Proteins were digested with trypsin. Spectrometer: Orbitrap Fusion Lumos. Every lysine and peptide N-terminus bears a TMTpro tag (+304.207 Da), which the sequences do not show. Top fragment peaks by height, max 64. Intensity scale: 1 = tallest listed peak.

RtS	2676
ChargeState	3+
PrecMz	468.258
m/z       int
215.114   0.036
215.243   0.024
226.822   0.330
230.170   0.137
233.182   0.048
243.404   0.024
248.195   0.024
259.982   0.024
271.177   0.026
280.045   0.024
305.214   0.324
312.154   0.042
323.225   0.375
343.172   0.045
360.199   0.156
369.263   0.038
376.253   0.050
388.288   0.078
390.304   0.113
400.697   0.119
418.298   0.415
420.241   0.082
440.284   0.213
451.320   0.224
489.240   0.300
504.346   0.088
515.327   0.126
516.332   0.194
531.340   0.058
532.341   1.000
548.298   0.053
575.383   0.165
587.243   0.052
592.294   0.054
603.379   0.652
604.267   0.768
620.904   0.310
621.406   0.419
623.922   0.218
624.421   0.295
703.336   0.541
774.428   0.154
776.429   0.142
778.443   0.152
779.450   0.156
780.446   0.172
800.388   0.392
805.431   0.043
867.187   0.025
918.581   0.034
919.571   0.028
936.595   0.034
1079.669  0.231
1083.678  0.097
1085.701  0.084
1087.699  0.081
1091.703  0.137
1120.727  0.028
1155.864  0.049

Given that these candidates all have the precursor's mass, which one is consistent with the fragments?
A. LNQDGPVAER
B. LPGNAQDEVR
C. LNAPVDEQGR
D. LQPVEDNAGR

It is C, LNAPVDEQGR.

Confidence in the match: secure
What each peak is: y2-NH3 = 215.114, cleaved tag = 305.214, int. PVD = 312.154, y3-NH3 = 343.172, y3 = 360.199, a1 = 390.304, y7++ = 400.697, b1 = 418.298, y4 = 489.240, a2 = 504.346, b2 = 532.341, a3 = 575.383, y5-NH3 = 587.243, b3 = 603.379, y5 = 604.267, y6 = 703.336, y7 = 800.388